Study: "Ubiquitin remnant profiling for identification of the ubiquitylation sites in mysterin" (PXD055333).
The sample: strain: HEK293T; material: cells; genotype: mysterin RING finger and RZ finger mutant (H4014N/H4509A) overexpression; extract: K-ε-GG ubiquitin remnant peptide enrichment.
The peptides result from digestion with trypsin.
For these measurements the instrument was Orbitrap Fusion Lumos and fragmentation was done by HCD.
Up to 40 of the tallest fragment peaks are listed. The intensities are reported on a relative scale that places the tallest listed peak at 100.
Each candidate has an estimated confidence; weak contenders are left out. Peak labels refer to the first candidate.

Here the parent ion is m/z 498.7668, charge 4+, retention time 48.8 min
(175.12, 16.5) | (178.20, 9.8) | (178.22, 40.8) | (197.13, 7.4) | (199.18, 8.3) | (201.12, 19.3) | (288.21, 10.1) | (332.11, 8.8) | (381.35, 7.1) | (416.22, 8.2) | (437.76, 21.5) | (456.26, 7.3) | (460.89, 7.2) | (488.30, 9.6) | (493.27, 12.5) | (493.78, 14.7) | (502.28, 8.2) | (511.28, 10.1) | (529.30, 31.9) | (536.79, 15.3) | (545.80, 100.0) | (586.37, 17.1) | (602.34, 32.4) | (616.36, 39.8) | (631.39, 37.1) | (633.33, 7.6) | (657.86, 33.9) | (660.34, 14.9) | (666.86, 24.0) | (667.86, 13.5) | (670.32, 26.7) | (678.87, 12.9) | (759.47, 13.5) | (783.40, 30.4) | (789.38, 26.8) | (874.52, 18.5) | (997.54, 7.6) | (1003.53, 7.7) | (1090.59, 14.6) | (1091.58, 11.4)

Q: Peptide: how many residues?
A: The peptide has 16 residues.

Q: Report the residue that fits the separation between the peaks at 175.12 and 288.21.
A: Gap: 113.09 | Match: leucine or isoleucine (L/I) | Residue mass: 113.08

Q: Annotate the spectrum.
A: 175.12 y1, 201.12 int. IS, 288.21 y2, 332.11 int. SED, 416.22 b4, 437.76 y6²⁺, 493.27 y7-H2O²⁺, 493.78 y7-H2O²⁺ 13C, 502.28 y7²⁺, 511.28 b5-H2O, 529.30 b5, 536.79 y8-H2O²⁺, 545.80 y8²⁺, 602.34 y9²⁺, 631.39 y4, 657.86 y10-H2O²⁺, 660.34 b6, 666.86 y10²⁺, 789.38 b7, 874.52 y6, 1090.59 y8

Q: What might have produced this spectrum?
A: SKAELMEISEDKTK[+114.0429]IR, 0.95

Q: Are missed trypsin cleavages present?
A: No cut occurred after K2 and K12, so the count is 2.